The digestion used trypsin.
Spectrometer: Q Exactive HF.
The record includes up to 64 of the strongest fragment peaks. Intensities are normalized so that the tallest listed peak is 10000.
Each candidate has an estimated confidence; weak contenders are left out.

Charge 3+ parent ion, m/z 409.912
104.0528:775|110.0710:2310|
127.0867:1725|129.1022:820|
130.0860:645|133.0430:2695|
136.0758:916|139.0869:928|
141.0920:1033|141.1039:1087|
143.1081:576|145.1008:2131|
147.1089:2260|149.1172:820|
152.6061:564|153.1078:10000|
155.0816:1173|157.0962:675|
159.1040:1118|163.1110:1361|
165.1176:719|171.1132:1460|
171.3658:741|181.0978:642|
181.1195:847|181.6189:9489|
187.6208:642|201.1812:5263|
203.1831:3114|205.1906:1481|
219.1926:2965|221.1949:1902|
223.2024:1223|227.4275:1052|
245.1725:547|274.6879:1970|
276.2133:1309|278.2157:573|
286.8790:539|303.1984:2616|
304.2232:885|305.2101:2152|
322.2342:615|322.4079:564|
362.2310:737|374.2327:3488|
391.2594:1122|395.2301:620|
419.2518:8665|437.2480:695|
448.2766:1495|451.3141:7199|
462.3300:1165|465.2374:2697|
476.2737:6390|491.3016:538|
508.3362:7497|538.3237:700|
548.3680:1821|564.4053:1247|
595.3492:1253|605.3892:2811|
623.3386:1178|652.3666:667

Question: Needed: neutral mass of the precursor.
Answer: From (m/z − 1.00728) × 3 we get 1226.714 Da.

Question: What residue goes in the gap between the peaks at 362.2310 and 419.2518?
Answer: A gap of 57.0208 fits glycine (G), residue mass 57.0215.

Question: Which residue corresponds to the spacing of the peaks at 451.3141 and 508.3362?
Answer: Taking the difference yields 57.0221, in agreement with glycine (G), residue mass 57.0215.

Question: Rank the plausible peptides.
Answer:
  (itraq8)-GGFGPGK(itraq8) (confidence 95%)

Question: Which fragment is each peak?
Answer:
ion	m/z
y1	451.3141
y2	508.3362
y3	605.3892
y3++	303.1984
b1	362.2310
b2	419.2518
b4	623.3386
a2	391.2594
a3	538.3237
a4	595.3492
whole tag	305.2101

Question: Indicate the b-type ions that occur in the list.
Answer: b1, b2 and b4.

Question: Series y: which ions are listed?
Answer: y1, y2 and y3.